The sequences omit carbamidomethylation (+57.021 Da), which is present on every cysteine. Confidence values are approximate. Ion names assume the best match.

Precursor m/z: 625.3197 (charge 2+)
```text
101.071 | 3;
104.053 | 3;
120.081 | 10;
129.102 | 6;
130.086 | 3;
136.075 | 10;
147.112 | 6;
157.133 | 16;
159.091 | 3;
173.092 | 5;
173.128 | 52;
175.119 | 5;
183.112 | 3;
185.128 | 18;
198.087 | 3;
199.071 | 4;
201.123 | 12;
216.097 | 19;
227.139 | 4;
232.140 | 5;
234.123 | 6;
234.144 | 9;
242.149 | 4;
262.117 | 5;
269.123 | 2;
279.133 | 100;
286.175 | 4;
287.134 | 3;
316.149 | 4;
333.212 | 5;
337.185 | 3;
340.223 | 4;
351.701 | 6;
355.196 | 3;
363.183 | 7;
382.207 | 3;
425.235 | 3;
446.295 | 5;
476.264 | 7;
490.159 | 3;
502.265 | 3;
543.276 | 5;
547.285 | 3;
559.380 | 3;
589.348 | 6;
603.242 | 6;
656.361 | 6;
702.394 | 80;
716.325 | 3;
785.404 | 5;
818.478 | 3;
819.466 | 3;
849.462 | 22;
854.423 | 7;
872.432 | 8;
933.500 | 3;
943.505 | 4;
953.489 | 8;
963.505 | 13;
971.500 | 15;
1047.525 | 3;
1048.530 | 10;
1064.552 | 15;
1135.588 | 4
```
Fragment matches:
* 136.075 = Imm-Y
* 279.133 = y2
* 316.149 = int(ESV)
* 543.276 = b5
* 656.361 = b6
* 785.404 = b7
* 854.423 = b8-H2O
* 872.432 = b8
* 943.505 = a9
* 953.489 = b9-H2O
* 971.500 = b9
Rank 1: KGEDLLESVPY
Assignment confidence: very high, 99%
Not ruled out: none in contention
Mods: none | Elemental formula: C56H88N12O20 | Protein match: Spectrin beta chain (LOC116290061, A0A6P8HCV3) | Observed mass: 1248.625 Da | Order not fixed by the main ion series: K1-L5, P10-Y11

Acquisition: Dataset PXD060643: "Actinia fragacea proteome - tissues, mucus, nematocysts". Sample organism: Actinia fragacea. Sample conditions: material: nematocysts; extract: SDT buffer protein extract, trypsin digest. Peptides were produced with trypsin as the protease. For these measurements the instrument was Q Exactive HF.